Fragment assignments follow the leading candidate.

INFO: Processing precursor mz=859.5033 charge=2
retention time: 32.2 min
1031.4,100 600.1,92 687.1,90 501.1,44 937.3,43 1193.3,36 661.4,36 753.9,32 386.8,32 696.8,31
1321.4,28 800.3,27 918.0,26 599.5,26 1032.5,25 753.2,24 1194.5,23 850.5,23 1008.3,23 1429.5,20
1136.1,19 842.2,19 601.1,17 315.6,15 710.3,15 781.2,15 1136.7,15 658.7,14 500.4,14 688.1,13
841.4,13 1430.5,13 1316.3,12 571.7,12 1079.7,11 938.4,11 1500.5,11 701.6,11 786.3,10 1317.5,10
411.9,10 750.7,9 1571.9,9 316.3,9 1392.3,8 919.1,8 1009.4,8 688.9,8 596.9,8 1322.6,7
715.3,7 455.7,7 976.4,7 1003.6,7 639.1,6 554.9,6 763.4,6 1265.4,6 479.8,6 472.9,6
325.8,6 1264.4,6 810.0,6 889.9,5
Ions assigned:
325.8 → b3+
639.1 → b8+
658.7 → b15++
661.4 → y15++
687.1 → y7+
688.1 → y7+ isotope
696.8 → y16++
710.3 → b9+
715.3 → b16++
750.7 → b17++
753.9 → y17++
763.4 → b10-H2O+
781.2 → b10+
786.3 → b18++
800.3 → y8+
810.0 → y18++
850.5 → parent-H2O++
918.0 → b11+
919.1 → b11+ isotope
937.3 → y9+
938.4 → y9+ isotope
1008.3 → y10+
1009.4 → y10+ isotope
1031.4 → b12+
1032.5 → b12+ isotope
1193.3 → y13+
1194.5 → y13+ isotope
1264.4 → y14+
1316.3 → b15+
1317.5 → b15+ isotope
1321.4 → y15+
1322.6 → y15+ isotope
1392.3 → y16+
1429.5 → b16+
1430.5 → b16+ isotope
1500.5 → b17+
Potential peptides:
* VIIAGAGGAAHLPGMIAAK - fairly high, 90%
Formula: C77H132N22O20S; Calculated monoisotopic mass: 1716.9709 Da; Backbone bonds with an ion: 15 of 18; From protein: N5-carboxyaminoimidazole ribonucleotide mutase (purE, A0A2T5IIJ6); Location: 60-78

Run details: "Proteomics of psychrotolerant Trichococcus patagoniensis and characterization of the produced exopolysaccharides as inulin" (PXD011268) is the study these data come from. Species: Trichococcus patagoniensis. Conditions of this sample: strain: DSM 18806T; material: cells; treatment: growth at 30 °C; extract: French press lysate, in-gel tryptic digest; fraction: gel slice d. Peptides were produced with trypsin as the protease. Fragmentation: CID; instrument: LTQ Orbitrap. Fragment m/z values are accurate only to about 0.5.